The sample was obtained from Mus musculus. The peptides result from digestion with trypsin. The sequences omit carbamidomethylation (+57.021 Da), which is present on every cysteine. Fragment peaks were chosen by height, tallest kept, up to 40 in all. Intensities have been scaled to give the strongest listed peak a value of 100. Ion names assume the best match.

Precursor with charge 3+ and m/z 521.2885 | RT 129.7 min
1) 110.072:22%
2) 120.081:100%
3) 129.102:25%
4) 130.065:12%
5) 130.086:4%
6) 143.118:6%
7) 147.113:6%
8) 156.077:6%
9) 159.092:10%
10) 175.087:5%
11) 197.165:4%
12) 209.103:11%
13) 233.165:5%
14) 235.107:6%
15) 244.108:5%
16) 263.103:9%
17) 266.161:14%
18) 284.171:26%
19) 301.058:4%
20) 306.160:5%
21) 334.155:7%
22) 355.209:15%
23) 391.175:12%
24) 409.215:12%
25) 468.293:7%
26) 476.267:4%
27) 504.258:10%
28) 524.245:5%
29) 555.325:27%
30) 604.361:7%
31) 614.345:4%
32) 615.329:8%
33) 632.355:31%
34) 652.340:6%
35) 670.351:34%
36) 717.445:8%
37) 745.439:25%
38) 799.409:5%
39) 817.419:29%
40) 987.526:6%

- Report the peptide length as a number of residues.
  Its length is 13 residues.

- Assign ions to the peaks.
  147.113: y1
284.171: y2
355.209: y3
468.293: y4
555.325: y5
670.351: y6
817.419: y7
409.215: y7++
987.526: y9
632.355: b5
745.439: b6
129.102: y1-H2O
130.086: y1-NH3
266.161: y2-H2O
652.340: y6-H2O
799.409: y7-H2O
614.345: b5-H2O
615.329: b5-NH3
604.361: a5
717.445: a6
209.103: int(AH)
235.107: int(FD-CO)
244.108: int(WG)
263.103: int(FD)
306.160: int(FW-CO)
334.155: int(FW)
391.175: int(FWG)
504.258: int(LFWG)
110.072: immonium H
120.081: immonium F
159.092: immonium W

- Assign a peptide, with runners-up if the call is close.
  KLFWGIFDSLAHK, 99%